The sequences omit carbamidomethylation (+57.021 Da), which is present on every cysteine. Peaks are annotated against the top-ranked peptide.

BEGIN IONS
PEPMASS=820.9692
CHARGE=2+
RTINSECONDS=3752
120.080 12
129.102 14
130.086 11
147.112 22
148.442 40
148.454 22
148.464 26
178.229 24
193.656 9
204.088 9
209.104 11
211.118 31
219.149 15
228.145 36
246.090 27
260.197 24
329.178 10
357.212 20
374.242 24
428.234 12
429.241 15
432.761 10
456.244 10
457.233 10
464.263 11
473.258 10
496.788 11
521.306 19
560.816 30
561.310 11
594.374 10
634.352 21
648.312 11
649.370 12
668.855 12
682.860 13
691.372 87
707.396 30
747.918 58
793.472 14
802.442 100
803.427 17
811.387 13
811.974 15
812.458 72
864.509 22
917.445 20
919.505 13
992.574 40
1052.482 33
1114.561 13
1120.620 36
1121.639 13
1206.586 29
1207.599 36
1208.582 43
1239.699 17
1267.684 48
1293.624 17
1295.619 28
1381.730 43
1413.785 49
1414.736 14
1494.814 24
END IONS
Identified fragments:
mz,ion
147.112,y1
260.197,y2
374.242,y3
521.306,y4
649.370,y5
919.505,y8
1413.785,y13
707.396,y13++
228.145,b2
594.374,b6
793.472,b8
864.509,b9
432.761,b9++
992.574,b10
496.788,b10++
1120.620,b11
560.816,b11++
1267.684,b12
634.352,b12++
1381.730,b13
691.372,b13++
1494.814,b14
747.918,b14++
129.102,y1-H2O
130.086,y1-NH3
357.212,y3-NH3
211.118,b2-NH3
464.263,b5-NH3
682.860,b13-NH3++
1239.699,a12
811.974,p-H2O++
812.458,p-NH3++
120.080,immonium F
Matches:
#1 ARPGVLQAAQQFNIK: 99%
Modifications: none; Calculated monoisotopic mass: 1639.9158 Da; Matched intensity: 58%; Observed mass: 1639.924 Da; Order not fixed by the main ion series: A1-R2, P3-L6

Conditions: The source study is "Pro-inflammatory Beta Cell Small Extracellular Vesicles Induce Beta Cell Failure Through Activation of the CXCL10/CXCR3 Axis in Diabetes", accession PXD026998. Species: Mus musculus. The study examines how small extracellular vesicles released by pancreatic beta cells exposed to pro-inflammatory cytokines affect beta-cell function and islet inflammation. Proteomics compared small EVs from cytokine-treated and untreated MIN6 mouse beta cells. Sample details: strain: MIN6; material: small extracellular vesicles from beta cells. The sample was digested using trypsin. Which instrument and fragmentation? Orbitrap Fusion Lumos and HCD.